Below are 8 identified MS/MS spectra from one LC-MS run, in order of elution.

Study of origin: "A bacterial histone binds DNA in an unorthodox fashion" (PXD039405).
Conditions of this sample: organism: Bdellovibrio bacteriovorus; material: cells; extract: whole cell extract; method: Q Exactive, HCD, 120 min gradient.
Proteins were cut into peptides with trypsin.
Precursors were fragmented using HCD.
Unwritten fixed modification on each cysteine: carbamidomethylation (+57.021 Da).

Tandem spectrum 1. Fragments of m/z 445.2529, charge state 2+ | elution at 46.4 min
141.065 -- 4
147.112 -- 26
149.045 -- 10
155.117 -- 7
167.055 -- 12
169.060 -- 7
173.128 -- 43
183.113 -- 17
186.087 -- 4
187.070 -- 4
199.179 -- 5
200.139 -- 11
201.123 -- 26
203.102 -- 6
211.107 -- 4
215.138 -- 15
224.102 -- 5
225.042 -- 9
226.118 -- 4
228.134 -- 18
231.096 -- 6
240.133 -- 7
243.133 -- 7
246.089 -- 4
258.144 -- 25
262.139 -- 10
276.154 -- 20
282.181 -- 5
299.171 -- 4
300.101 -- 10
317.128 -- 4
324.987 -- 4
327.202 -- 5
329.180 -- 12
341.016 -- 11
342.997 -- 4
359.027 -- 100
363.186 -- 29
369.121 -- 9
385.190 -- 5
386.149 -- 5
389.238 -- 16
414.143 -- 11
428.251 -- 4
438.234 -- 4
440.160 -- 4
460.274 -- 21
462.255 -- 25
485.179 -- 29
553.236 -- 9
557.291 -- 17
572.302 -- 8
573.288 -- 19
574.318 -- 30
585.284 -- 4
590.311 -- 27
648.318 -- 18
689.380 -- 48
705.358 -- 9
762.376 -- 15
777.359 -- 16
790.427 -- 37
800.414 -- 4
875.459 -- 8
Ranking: {"VTVQVTDK": "near certain, 99%"}
Formula: C38H68N10O14 | Theoretical neutral mass: 888.4916 Da | Bonds covered: 7 of 7 | Protein: Protein dehydratase (B9G79_14660, A0A1Z3NB62) | Residues: 13-20
Peak assignments:
147.112 → y1
173.128 → a2
183.113 → b2-18
201.123 → b2
262.139 → y2
282.181 → b3-18
327.202 → int(VQV)
329.180 → int(TVQ)
363.186 → y3
428.251 → b4
462.255 → y4
572.302 → y5-18
573.288 → y5-17
590.311 → y5
689.380 → y6
790.427 → y7

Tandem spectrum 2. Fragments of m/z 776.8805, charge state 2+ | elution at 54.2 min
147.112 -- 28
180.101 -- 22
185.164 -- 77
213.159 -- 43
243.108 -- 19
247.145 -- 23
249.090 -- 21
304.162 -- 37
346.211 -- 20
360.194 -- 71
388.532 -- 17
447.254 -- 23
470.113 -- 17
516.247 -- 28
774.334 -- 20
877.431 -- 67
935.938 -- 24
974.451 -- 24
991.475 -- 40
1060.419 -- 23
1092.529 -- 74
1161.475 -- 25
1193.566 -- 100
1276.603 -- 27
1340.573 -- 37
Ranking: {"VIM[+15.9949]TTNVSDENSVK": "near certain, 99%"}
Formula: C63H109N17O26S | Theoretical neutral mass: 1551.7450 Da | Bonds covered: 7 of 13 | Protein: Response regulator (B9G79_02310, A0A1Z3N4T7) | Residues: 90-103
Peak assignments:
147.112 → y1
185.164 → a2
213.159 → b2
249.090 → int(M[+15.9949]T)
360.194 → b3
447.254 → y4
877.431 → y8
974.451 → y9-17
991.475 → y9
1092.529 → y10
1193.566 → y11
1276.603 → y12-64
1340.573 → y12

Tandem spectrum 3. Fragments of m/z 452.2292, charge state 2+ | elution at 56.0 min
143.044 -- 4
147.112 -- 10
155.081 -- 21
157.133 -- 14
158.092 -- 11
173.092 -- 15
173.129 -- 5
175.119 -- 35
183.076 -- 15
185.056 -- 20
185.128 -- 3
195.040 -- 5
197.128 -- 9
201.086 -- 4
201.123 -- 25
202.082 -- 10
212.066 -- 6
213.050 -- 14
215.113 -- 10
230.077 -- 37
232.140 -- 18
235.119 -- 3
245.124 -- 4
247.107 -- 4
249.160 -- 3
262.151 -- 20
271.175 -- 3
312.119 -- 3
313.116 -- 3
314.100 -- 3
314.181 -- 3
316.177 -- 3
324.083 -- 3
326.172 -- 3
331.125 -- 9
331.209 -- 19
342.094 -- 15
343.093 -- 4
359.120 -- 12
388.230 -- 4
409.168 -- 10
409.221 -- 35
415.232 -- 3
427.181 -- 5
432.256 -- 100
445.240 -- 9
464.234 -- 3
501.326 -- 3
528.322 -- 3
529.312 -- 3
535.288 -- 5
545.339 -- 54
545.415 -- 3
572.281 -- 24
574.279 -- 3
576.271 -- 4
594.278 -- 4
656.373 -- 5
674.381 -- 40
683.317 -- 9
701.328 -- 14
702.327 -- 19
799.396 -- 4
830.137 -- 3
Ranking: {"DNELTVGR": "near certain, 99%"}
Formula: C36H62N12O15 | Theoretical neutral mass: 902.4458 Da | Bonds covered: 6 of 7 | Protein: Uncharacterized protein (B9G79_05375, A0A1Z3N6F2) | Residues: 18-25
Peak assignments:
158.092 → y1-17
173.129 → int(TV-28)
175.119 → y1
201.123 → int(TV)
202.082 → a2
212.066 → b2-18
213.050 → b2-17
215.113 → y2-17
230.077 → b2
232.140 → y2
314.181 → y3-17
331.125 → a3
331.209 → y3
342.094 → b3-17
359.120 → b3
415.232 → y4-17
432.256 → y4
545.339 → y5
656.373 → y6-18
674.381 → y6

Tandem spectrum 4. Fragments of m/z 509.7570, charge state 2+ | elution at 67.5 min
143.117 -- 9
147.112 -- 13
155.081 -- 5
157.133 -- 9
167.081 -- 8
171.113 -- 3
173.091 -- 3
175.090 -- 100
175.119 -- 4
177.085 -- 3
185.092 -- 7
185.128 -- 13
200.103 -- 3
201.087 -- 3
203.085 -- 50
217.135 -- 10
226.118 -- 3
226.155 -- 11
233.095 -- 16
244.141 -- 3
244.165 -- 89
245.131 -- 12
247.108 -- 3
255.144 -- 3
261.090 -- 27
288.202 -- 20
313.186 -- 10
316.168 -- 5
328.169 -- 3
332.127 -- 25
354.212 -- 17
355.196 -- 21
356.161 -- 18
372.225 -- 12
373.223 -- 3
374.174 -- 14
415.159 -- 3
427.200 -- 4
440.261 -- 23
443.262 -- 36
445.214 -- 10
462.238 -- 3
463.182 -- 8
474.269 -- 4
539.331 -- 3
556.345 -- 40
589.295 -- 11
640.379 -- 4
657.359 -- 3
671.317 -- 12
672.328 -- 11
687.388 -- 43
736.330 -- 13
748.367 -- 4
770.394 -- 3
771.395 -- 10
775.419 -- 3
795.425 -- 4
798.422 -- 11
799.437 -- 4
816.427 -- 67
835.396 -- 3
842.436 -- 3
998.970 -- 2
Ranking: {"AMEMLAQPK": "near certain, 99%"}
Formula: C43H75N11O13S2 | Theoretical neutral mass: 1017.4987 Da | Bonds covered: 7 of 8 | Protein: DNA topoisomerase 1 (topA, A0A1Z3NAT3) | Residues: 777-785
Peak assignments:
147.112 → y1
175.090 → a2
200.103 → int(AQ)
203.085 → b2
217.135 → int(ML-28)
226.118 → int(QP)
226.155 → y2-18
233.095 → int(ME-28)
244.165 → y2
245.131 → int(ML)
261.090 → int(ME)
313.186 → int(LAQ)
316.168 → int(MLA)
332.127 → b3
354.212 → y3-18
355.196 → y3-17
356.161 → int(EML-18)
372.225 → y3
374.174 → int(EML)
443.262 → y4
445.214 → int(EMLA)
556.345 → y5
687.388 → y6
798.422 → y7-18
816.427 → y7
Looks chimeric with: LAVM[+15.9949]DADLR (2+), giving y1 175.119, b2 185.128, y2 288.202, y4 474.269, y5 589.295, y6 736.330, y7 835.396

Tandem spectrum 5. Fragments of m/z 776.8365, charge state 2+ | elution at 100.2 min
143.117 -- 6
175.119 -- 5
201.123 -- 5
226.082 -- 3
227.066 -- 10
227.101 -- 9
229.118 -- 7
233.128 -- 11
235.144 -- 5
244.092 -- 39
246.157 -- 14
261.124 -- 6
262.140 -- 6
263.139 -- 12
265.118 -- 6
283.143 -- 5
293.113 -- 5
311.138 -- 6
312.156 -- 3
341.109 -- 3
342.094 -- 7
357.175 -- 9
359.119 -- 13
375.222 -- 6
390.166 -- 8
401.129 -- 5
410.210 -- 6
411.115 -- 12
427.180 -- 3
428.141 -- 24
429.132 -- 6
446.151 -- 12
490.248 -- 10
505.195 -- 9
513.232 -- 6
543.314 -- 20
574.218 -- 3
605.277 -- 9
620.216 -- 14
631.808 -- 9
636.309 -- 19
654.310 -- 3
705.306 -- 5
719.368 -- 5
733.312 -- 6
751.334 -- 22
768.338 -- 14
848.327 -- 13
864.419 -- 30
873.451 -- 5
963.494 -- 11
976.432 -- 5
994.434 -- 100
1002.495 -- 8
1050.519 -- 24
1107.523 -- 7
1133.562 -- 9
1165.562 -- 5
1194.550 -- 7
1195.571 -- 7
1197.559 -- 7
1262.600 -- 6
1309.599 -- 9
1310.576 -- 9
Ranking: {"DQDSLPEYDDLDK": "near certain, 99%"}
Formula: C65H97N15O29 | Theoretical neutral mass: 1551.6577 Da | Bonds covered: 9 of 12 | Protein: Glutamine-dependent NAD(+) synthetase (nadE, A0A1Z3N3V3) | Residues: 468-480
Peak assignments:
201.123 → int(SL)
226.082 → b2-18
227.066 → b2-17
227.101 → int(PE)
244.092 → b2
262.140 → y2
265.118 → int(EY-28)
293.113 → int(EY)
341.109 → b3-18
342.094 → b3-17
359.119 → b3
375.222 → y3
390.166 → int(PEY)
428.141 → b4-18
446.151 → b4
490.248 → y4
505.195 → int(PEYD)
605.277 → y5
620.216 → int(PEYDD)
768.338 → y6
976.432 → y8-18
994.434 → y8
1107.523 → y9
1194.550 → y10
Looks chimeric with: LDQM[+15.9949]SVIDFQDAR (2+), giving y1 175.119, b2 229.118, y2 246.157, b3 357.175, y5 636.309, y6 751.334, y7 864.419, y8 963.494, y9 1050.519, y10 1197.559

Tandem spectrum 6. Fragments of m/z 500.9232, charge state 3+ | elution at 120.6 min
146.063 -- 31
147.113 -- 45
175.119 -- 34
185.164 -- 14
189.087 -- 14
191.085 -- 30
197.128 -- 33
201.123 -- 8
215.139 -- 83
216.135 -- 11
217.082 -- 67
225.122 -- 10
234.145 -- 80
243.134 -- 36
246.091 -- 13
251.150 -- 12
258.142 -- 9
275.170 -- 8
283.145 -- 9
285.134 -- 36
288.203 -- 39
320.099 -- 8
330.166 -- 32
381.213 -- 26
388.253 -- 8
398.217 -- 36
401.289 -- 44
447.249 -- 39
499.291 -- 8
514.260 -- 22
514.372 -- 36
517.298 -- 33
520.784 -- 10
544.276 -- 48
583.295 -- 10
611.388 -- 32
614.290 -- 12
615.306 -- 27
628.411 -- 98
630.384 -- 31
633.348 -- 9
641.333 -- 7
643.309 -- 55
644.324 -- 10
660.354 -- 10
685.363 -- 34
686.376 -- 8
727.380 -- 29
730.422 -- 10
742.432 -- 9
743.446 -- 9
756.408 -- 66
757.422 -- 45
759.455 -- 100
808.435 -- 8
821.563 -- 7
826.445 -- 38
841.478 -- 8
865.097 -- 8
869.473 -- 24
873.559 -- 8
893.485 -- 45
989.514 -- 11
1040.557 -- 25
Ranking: {"MSEIFHLVYFSK": "near certain, 99%"}
Formula: C72H105N15O18S | Theoretical neutral mass: 1499.7483 Da | Bonds covered: 7 of 11 | Protein: BLUF domain-containing protein (Bd0763, Q6MPS8) | Residues: 1-12
Peak assignments:
147.113 → y1
191.085 → a2
216.135 → y2-18
234.145 → y2
330.166 → int(SEI)
381.213 → y3
398.217 → int(IFH)
447.249 → y7^2
520.784 → y8^2
544.276 → y4
685.363 → y11^2
893.485 → y7
1040.557 → y8
Looks chimeric with: ERLDELLIEIQK (3+), giving y2 275.170, y3 388.253, b4 514.260, y4 517.298, y5 630.384, b5 643.309, b7 869.473

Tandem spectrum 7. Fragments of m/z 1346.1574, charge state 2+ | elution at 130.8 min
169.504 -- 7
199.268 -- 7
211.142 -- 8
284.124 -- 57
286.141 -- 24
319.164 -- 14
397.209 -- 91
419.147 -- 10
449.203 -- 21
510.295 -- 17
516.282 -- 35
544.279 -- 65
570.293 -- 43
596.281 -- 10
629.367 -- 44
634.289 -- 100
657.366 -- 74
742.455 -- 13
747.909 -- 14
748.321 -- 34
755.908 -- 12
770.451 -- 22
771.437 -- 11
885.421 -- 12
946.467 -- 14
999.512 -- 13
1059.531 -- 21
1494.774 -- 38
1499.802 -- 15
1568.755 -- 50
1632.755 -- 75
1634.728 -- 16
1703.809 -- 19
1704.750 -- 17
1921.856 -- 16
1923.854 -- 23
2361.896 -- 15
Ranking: {"LPGELFISMAPDVGTSTNLNPAM[+15.9949]DGK": "very likely, 90%"}
Formula: C116H187N29O40S2 | Theoretical neutral mass: 2690.2932 Da | Bonds covered: 10 of 25
Peak assignments:
211.142 → b2
284.124 → int(PGE)
319.164 → y3
397.209 → b4
510.295 → b5
544.279 → int(PGELF)
570.293 → y6-64
629.367 → a6
634.289 → y6
657.366 → b6
742.455 → a7
748.321 → y7
770.451 → b7
1568.755 → y16-64
1632.755 → y16
1703.809 → y17
1921.856 → y19

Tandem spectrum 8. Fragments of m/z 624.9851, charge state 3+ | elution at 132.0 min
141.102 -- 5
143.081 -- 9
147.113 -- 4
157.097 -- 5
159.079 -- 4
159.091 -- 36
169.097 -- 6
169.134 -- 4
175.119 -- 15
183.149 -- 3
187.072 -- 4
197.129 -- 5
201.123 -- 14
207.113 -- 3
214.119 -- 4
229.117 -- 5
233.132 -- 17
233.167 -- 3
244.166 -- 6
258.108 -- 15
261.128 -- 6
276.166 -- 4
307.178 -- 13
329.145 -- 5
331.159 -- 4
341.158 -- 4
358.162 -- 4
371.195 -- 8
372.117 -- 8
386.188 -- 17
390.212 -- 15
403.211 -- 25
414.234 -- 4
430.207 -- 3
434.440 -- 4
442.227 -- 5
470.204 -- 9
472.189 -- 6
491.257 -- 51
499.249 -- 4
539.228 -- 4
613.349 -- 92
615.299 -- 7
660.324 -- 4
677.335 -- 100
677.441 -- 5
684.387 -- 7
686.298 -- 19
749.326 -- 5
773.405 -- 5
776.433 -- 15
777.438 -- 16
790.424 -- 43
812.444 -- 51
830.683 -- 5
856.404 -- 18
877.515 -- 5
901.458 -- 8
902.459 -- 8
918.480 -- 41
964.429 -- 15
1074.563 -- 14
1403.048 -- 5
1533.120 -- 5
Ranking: {"AAADLEDLGVQIWTNTR": "near certain, 99%"}
Formula: C81H129N23O28 | Theoretical neutral mass: 1871.9377 Da | Bonds covered: 15 of 16 | Protein: NADH:ubiquinone reductase (non-electrogenic) (B9G79_16655, A0A1Z3NC79) | Residues: 217-233
Peak assignments:
143.081 → b2
157.097 → int(GV)
159.091 → imm W
175.119 → y1
187.072 → int(AD)
201.123 → int(DL-28)
214.119 → b3
229.117 → int(DL)
258.108 → int(AAD)
276.166 → y2
329.145 → b4
358.162 → int(DLE)
371.195 → int(AADL)
390.212 → y3
414.234 → a5
442.227 → b5
491.257 → y4
677.335 → y5
686.298 → b7
790.424 → y6
856.404 → b9
901.458 → y16^2
918.480 → y7
1074.563 → y9